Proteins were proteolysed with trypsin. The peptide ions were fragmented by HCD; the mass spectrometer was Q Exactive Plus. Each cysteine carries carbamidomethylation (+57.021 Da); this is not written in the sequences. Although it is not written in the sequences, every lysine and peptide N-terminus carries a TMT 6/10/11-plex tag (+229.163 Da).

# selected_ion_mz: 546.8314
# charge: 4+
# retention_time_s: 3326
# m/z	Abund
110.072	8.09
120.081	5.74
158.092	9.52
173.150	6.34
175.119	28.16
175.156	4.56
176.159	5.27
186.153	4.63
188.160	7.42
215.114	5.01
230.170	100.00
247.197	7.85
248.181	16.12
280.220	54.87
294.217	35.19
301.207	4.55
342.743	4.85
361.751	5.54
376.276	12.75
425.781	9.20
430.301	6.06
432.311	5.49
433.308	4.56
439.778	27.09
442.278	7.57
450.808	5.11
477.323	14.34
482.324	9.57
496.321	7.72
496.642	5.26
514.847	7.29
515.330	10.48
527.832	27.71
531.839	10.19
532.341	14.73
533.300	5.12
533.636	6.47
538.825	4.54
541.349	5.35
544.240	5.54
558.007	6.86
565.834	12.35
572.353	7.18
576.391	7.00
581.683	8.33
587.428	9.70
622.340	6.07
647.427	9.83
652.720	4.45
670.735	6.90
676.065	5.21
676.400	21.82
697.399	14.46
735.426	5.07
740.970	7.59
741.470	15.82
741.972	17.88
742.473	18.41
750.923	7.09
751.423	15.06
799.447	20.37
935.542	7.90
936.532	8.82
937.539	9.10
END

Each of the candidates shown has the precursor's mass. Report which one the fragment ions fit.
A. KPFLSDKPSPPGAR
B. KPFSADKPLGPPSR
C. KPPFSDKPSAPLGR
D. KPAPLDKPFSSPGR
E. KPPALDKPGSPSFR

Answer: C

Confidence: almost certain, 99%
Peak labels: 230.170 -> cleaved tag | 294.217 -> b1++ | 175.119 -> y1 | 527.832 -> y8++ | 799.447 -> y13++ | 697.399 -> y7 | 565.834 -> b6++ | 587.428 -> b1 | 158.092 -> y1-NH3 | 581.683 -> b10+++ | 442.278 -> y4 | 750.923 -> y12++ | 670.735 -> b13+++ | 558.007 -> b9+++ | 533.636 -> y13+++ 13C | 120.081 -> F immonium | 544.240 -> int(PPFSD) | 496.642 -> b7+++ | 533.300 -> y13+++ | 215.114 -> y2-NH3 | 342.743 -> b2++